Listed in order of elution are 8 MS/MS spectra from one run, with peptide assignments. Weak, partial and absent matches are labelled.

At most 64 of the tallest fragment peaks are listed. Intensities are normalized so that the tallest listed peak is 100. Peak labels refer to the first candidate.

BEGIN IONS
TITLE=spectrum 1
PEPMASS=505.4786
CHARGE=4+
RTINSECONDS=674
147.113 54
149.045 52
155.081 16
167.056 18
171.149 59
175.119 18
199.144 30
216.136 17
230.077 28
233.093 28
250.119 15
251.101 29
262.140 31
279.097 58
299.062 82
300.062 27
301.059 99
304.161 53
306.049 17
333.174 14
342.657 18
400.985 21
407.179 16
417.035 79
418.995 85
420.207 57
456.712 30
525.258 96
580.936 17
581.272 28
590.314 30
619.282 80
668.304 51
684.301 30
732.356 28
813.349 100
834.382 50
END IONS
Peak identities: none
Peptide: unidentified

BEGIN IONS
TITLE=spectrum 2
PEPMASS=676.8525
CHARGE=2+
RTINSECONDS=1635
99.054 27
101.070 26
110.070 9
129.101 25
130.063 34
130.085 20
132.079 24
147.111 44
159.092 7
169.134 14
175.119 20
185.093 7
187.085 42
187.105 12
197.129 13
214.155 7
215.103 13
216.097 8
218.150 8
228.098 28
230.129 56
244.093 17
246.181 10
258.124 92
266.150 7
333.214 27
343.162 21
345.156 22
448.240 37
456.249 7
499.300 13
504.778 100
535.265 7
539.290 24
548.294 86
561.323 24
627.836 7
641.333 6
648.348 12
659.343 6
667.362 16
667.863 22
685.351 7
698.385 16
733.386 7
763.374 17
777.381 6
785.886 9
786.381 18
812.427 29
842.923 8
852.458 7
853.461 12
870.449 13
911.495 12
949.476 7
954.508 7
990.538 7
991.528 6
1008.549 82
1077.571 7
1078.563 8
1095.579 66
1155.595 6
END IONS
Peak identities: none
Peptide: unidentified

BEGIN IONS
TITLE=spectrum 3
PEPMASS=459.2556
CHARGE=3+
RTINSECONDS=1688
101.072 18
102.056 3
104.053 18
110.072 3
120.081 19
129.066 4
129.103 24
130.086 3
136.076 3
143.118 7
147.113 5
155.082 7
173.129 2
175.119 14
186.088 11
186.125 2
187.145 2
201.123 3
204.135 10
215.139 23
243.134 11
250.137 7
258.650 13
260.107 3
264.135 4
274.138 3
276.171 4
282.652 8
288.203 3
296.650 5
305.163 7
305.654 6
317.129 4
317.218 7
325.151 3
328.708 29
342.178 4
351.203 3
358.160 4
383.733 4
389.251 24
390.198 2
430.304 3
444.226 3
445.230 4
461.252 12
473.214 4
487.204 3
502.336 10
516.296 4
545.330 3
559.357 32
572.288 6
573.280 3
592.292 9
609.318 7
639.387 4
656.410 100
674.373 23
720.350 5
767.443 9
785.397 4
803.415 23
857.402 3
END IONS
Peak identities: y1 +R (175.119) | y2 +L (288.203) | y3 +T (389.251) | y4 +I (502.336) | y5 +G (559.357) | y6 +P (656.410) | y6²⁺ (328.708) | b2 +FK (276.171) | b4 +GQ (461.252) | b5 +M (592.292) | b5²⁺ (296.650) | b6 +Q (720.350) | y3-H2O²⁺ (186.125) | y6-NH3 (639.387) | y7-NH3 (767.443) | y7-H2O²⁺ (383.733) | b4-NH3 (444.226) | b8-NH3 (857.402) | PG internal (155.082) | GQ internal (186.088) | IT-CO internal (187.145) | IT internal (215.139) | QM internal (260.107) | GQM internal (317.129) | KGQM internal (445.230) | immonium Q (101.072) | immonium M (104.053) | immonium F (120.081)
Peptide: FKGQMQPGITLR
Certainty: almost certain, 99%
Explained intensity: 62% | Residues the ladder does not order: F1-K2, G3-Q4
Probable co-eluting peptide: IEEDLLGK/2 at m/z 458.75, with y1 (147.113) | y2 (204.135) | b2 (243.134) | y3 (317.218) | y4 (430.304) | b4 (487.204) | y5 (545.330) | y6 (674.373) | y7 (803.415)

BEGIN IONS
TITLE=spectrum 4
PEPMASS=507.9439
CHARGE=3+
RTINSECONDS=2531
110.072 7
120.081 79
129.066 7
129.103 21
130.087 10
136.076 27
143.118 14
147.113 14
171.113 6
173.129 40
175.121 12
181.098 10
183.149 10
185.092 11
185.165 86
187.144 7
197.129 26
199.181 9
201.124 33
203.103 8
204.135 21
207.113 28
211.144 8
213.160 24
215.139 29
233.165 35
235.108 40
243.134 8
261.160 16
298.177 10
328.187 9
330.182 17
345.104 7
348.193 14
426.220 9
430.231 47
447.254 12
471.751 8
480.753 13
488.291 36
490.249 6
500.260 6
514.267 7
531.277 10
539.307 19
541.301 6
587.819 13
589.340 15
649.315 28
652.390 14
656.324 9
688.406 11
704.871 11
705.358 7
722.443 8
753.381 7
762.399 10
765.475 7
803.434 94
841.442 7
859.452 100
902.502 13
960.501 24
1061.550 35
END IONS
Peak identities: y1 +R (175.121) | y9²⁺ (539.307) | y12²⁺ +ESD (704.871) | b2 +IE (243.134) | y5-NH3 (541.301) | y10-H2O²⁺ (587.819) | a2 (215.139) | immonium Y (136.076)
Peptide: IESDSRYIAGVRR
Certainty: more likely than not, 75%

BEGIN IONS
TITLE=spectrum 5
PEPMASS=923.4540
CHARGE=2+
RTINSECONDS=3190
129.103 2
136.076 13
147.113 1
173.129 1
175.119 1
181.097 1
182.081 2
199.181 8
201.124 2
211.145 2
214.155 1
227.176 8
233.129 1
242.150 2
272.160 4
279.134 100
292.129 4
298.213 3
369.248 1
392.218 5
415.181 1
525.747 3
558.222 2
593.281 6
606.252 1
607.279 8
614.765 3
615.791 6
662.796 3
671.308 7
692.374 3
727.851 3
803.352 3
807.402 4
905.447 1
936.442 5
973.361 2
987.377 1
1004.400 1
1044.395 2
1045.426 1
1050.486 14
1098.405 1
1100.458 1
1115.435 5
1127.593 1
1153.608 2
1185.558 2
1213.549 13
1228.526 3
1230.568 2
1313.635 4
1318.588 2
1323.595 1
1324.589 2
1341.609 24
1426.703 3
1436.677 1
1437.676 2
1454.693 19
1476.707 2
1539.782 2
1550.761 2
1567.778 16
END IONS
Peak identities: none
Peptide: no reliable match

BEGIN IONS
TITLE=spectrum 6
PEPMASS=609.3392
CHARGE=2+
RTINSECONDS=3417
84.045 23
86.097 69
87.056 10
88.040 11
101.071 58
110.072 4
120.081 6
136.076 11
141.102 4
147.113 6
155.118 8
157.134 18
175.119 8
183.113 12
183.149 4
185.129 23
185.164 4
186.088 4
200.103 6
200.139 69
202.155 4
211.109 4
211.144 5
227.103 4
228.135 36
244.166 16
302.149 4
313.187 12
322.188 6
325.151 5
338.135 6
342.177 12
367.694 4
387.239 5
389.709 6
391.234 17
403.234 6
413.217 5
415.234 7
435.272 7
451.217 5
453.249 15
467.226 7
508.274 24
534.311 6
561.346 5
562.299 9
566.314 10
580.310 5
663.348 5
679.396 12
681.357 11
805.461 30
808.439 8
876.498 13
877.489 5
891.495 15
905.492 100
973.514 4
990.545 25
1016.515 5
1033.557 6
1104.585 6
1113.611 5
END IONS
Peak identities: y1 +K (147.113) | y2 +P (244.166) | y3 +F (391.234) | y5 +GI (561.346) | y7 +PF (805.461) | y7²⁺ (403.234) | y8 +A (876.498) | y9 +N (990.545) | b2 +NL (228.135) | b3 +N (342.177) | b4 +A (413.217) | y9-NH3 (973.514) | b2-NH3 (211.109) | b3-NH3 (325.151) | a1 (87.056) | a2 (200.139) | PFG internal (302.149) | PFGI internal (415.234) | PFGIF internal (562.299) | immonium L/I (86.097) | immonium F (120.081) | y8 13C (877.489)
Peptide: NLNAPFGIFPK
Certainty: highly likely, 95%
Explained intensity: 42% | Residues the ladder does not order: N1-L2, P5-F6, G7-I8

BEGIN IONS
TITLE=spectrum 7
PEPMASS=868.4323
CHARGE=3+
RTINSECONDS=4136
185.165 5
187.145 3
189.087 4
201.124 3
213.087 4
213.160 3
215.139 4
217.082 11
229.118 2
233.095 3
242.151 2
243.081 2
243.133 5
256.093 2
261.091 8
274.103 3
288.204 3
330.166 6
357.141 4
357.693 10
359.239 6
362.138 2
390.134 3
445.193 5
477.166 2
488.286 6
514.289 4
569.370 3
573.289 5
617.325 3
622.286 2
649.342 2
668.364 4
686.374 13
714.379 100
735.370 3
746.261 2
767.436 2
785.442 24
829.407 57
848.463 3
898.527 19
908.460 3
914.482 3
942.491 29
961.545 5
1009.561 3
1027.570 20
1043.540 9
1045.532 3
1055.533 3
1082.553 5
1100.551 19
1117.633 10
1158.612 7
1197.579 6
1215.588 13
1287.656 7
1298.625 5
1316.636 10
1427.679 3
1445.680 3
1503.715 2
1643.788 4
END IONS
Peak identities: none
Peptide: no peptide assigned

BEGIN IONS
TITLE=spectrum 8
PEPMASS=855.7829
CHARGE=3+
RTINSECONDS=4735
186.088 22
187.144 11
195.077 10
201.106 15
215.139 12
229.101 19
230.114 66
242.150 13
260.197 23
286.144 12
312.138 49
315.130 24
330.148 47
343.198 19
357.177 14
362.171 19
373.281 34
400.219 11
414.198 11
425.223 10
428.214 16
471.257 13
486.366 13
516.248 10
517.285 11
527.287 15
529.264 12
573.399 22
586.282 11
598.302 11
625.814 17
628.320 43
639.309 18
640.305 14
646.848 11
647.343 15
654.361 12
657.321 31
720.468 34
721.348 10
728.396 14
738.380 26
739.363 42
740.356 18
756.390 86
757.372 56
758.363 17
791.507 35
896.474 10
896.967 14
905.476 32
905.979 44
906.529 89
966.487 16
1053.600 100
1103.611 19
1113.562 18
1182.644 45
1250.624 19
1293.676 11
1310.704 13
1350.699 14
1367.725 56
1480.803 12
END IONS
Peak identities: none
Peptide: unidentified

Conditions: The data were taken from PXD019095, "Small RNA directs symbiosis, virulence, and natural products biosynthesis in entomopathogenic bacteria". The sample comes from Photorhabdus laumondii. Proteins were digested with trypsin. The measurements were made on Q Exactive.